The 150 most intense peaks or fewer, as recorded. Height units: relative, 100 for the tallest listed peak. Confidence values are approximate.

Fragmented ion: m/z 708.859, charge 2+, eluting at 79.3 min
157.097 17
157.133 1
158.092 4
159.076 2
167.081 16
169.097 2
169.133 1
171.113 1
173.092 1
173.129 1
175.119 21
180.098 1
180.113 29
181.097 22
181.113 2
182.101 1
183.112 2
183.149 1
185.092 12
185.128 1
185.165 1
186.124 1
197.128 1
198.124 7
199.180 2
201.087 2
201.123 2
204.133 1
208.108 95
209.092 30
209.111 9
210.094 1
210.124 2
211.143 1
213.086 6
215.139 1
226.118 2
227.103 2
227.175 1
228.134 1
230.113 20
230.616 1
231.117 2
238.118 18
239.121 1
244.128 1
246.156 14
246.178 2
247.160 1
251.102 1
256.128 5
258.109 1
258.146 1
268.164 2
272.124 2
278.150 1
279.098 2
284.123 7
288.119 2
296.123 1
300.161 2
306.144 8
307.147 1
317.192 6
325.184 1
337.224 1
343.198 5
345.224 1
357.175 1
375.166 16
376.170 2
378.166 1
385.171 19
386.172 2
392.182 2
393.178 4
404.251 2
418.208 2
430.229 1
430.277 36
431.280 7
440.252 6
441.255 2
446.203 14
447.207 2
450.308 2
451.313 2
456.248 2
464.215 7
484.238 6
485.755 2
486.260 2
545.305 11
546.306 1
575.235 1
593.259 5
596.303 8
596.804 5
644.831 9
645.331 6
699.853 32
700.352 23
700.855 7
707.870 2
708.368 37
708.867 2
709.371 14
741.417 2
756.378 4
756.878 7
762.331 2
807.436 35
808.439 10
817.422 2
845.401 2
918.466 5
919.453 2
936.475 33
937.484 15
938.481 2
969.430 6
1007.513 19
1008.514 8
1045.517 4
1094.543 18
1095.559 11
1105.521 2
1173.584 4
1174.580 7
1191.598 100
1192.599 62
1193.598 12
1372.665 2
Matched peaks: 175.119 y1 | 246.156 y2 | 317.192 y3 | 430.277 y4 | 545.305 y5 | 807.436 y7 | 936.475 y8 | 1007.513 y9 | 1094.543 y10 | 1191.598 y11 | 596.303 y11(2+) | 644.831 y12(2+) | 226.118 b2 | 158.092 y1-NH3 | 918.466 y8-H2O | 919.453 y8-NH3 | 1173.584 y11-H2O | 1174.580 y11-NH3 | 208.108 b2-H2O | 209.092 b2-NH3 | 306.144 b3-NH3 | 393.178 b4-NH3 | 464.215 b5-NH3 | 593.259 b6-NH3 | 969.430 b9-H2O | 198.124 a2 | 699.853 precursor-H2O(2+) | 157.097 int. PS-CO | 157.133 int. LA-CO | 159.076 int. SA | 167.081 int. PS-H2O | 173.092 int. AE-CO | 185.092 int. PS | 185.128 int. LA | 201.087 int. AE | 238.118 int. PSA-H2O | 251.102 int. YD-CO | 256.128 int. PSA | 279.098 int. YD | 288.119 int. SAE | 378.166 int. VYD | 385.171 int. PSAE | 392.182 int. EVY | 484.238 int. PSAEV | 209.111 b2-H2O M+1 | 210.094 b2-NH3 M+1 | 239.121 int. PSA-H2O M+1 | 247.160 y2 M+1 | 307.147 b3-NH3 M+1 | 386.172 int. PSAE M+1 | 431.280 y4 M+1 | 546.306 y5 M+1 | 596.804 y11(2+) M+1 | 645.331 y12(2+) M+1 | 700.352 precursor-H2O(2+) M+1 | 700.855 precursor-H2O(2+) M+2 | 808.439 y7 M+1 | 937.484 y8 M+1 | 938.481 y8 M+2 | 1008.514 y9 M+1 | 1192.599 y11 M+1 | 1193.598 y11 M+2
Best match: QPPSAEVYDLAAR - very high, 99%
PTMs: none
Elemental formula: C62H97N17O21
Cleavages seen: 11 of 12
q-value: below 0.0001
Protein match: Elongation factor G (SPO3533, Q5LMN0)
Position in protein: 230-242
Species: Ruegeria pomeroyi
Measured neutral mass: 1415.703 Da
Probable co-eluting peptide: VDGVTVDYYSAVK, 2+, precursor 708.35. Ions: 272.124 b3 | 404.251 y4 | 845.401 y7 | 1045.517 y9

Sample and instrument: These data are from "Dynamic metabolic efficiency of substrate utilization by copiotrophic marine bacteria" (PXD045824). The study covers Alteromonas macleodii and Ruegeria pomeroyi DSS-3. Experimental condition: strain: DSS-3; material: cells; medium: acetate. The protein sample was treated with trypsin for digestion. Measured on Orbitrap Fusion.